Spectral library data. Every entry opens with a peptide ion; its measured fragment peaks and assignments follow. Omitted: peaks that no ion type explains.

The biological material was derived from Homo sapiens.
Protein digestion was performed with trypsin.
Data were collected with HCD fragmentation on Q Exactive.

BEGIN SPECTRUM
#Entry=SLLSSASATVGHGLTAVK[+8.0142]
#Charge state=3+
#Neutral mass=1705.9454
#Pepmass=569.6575
110.072  6 [imm(H)], 131.082  4 [internal SA-28], 137.116  9 [y1-18], 143.118  4 [internal GL-28], 155.128  14 [y1],
159.077  6 [internal SA], 171.113  3 [internal GL], 173.129  100 [a2], 183.113  3 [b2-18], 199.181  7 [internal LL-28],
201.124  55 [b2], 227.175  4 [internal LL], 228.099  9 [internal SSA-18], 246.109  4 [internal SSA], 254.196  4 [y2],
314.208  4 [b3], 325.233  3 [y3], 333.142  3 [internal SSAS], 408.267  3 [y4-18], 426.281  4 [y4],
574.829  8 [y12^2+], 596.389  7 [y6], 610.346  4 [y13^2+], 653.867  8 [y14^2+], 688.874  3 [y15-17^2+],
697.381  13 [y15^2+], 697.883  14 [y15^2+ iso1], 733.440  6 [y7], 753.917  4 [y16^2+], 754.419  7 [y16^2+ iso1],
790.467  21 [y8], 889.533  8 [y9], 990.582  13 [y10], 1061.609  6 [y11], 1148.651  7 [y12]
END SPECTRUM
How sure: very high

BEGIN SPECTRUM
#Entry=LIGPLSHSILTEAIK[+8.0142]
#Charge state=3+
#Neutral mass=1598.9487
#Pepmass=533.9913
102.055  4 [imm(E)], 110.072  19 [imm(H)], 127.087  18 [internal GP-28], 137.116  15 [y1-18], 155.082  16 [internal GP],
155.127  26 [y1], 173.129  22 [internal LS-28], 183.150  7 [internal PL-28], 199.181  100 [a2], 201.124  6 [internal LS],
211.144  5 [internal PL], 225.099  8 [internal SH], 227.176  17 [b2], 268.166  5 [internal IGP], 268.212  6 [y2],
339.248  8 [y3], 510.299  7 [y9^2+], 553.816  9 [y10^2+], 569.337  7 [y5], 610.355  4 [y11^2+],
658.885  8 [y12^2+], 678.390  7 [y13-18^2+], 682.417  8 [y6], 687.398  52 [y13^2+], 718.438  4 [b7],
743.933  6 [y14^2+], 744.437  9 [y14^2+ iso1], 795.501  4 [y7], 882.540  17 [y8], 1019.602  11 [y9]
END SPECTRUM
How sure: very high

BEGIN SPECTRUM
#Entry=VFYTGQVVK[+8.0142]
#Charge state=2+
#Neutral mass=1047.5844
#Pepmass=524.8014
101.072  6 [imm(Q)], 120.081  100 [imm(F)], 136.076  36 [imm(Y)], 137.116  9 [y1-18], 155.127  13 [y1],
186.087  7 [internal GQ], 219.149  79 [a2], 247.144  31 [b2], 254.196  7 [y2], 265.118  6 [internal YT],
285.156  8 [internal GQV], 287.135  11 [internal TGQ], 353.264  9 [y3], 386.205  9 [internal TGQV], 450.195  7 [internal YTGQ],
538.344  16 [y5], 639.391  31 [y6], 802.457  63 [y7]
END SPECTRUM
How sure: very high

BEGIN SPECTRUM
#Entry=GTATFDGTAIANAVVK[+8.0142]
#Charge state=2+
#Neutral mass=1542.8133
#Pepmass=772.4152
120.081  99 [imm(F)], 137.117  30 [y1-18], 155.127  46 [y1], 159.078  33 [b2], 212.104  73 [b3-18],
313.151  55 [b4-18], 331.161  43 [b4], 609.388  99 [y6], 722.468  45 [y7], 793.503  38 [y8],
951.560  70 [y10], 1066.591  100 [y11], 1213.659  56 [y12]
END SPECTRUM
How sure: very high